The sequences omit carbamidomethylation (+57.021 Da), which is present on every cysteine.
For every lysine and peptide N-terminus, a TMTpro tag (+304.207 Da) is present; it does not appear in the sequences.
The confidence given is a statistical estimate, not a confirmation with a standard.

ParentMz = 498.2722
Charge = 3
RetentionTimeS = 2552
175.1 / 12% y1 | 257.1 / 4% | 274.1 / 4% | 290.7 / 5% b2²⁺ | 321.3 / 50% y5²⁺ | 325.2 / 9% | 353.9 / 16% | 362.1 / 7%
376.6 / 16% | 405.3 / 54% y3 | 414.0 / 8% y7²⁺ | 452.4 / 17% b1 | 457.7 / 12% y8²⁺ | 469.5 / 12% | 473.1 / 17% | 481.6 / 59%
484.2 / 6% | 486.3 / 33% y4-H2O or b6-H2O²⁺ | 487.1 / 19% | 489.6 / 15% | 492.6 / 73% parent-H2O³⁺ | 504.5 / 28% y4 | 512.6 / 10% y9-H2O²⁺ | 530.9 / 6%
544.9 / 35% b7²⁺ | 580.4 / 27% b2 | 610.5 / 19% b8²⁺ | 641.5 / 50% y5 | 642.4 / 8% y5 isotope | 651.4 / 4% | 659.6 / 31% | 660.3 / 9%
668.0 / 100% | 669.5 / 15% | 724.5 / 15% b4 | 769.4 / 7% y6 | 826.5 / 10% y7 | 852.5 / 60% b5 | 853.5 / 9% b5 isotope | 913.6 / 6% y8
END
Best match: FQSGQHVMVR
Confidence: 99%
Molecular formula: C59[13C]7H106N18[15N]2O17S; Calculated mass: 1491.7941 Da; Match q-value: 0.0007; Organism: Mus musculus; Termini: one end was not made by the enzyme

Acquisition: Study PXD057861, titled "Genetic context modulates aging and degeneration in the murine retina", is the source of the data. Origin (species): Mus musculus. The sample: material: retina; mixed conditions: nine mouse strains at 4, 12 and 18 months, both sexes, plus pooled carrier channel. Enzyme: trypsin. Setup: Orbitrap Eclipse, CID. Expect fragment mass errors of up to 0.5 m/z.